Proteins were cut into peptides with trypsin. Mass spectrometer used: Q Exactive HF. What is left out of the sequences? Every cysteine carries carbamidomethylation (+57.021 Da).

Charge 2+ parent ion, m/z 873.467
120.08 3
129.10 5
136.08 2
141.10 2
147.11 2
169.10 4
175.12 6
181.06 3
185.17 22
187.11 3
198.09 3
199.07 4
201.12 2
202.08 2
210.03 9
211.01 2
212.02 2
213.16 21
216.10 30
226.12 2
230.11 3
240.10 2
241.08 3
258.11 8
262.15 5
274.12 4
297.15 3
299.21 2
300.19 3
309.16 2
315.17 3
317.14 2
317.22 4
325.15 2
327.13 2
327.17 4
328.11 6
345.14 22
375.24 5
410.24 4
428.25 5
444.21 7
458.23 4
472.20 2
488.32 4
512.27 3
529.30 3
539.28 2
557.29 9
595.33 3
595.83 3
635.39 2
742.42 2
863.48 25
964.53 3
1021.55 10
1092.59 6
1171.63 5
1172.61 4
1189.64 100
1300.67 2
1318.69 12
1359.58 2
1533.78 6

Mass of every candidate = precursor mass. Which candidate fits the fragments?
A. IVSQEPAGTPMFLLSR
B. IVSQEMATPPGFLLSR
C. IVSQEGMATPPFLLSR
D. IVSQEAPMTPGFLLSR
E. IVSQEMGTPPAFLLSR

The answer is IVSQEPAGTPMFLLSR, option A. Count the b and y ions that match: 17 for A, 13 for B, 13 for C, 14 for D and 13 for E.

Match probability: 0.99
Fragment ions: imm(F) = 120.08, PA-CO internal = 141.10, PA internal = 169.10, y1 = 175.12, a2 = 185.17, VS internal = 187.11, SQ-H2O internal = 198.09, LS internal = 201.12, b2 = 213.16, SQ internal = 216.10, PAG internal = 226.12, AGT internal = 230.11, QE-H2O internal = 240.10, QE internal = 258.11, y2 = 262.15, VSQ-H2O internal = 297.15, b3 = 300.19, VSQ internal = 315.17, SQE-H2O internal = 327.13, PAGT internal = 327.17, SQE internal = 345.14, y3 = 375.24, b4-H2O = 410.24, b4 = 428.25, VSQE internal = 444.21, y4 = 488.32, a5 = 529.30, b5-H2O = 539.28, b5 = 557.29, y11²⁺ = 595.33, y11²⁺+i = 595.83, y5 = 635.39, y7 = 863.48, y8 = 964.53, y9 = 1021.55, y10 = 1092.59, y11-H2O = 1171.63, y11-NH3 = 1172.61, y11 = 1189.64, y12-H2O = 1300.67, y12 = 1318.69, y14 = 1533.78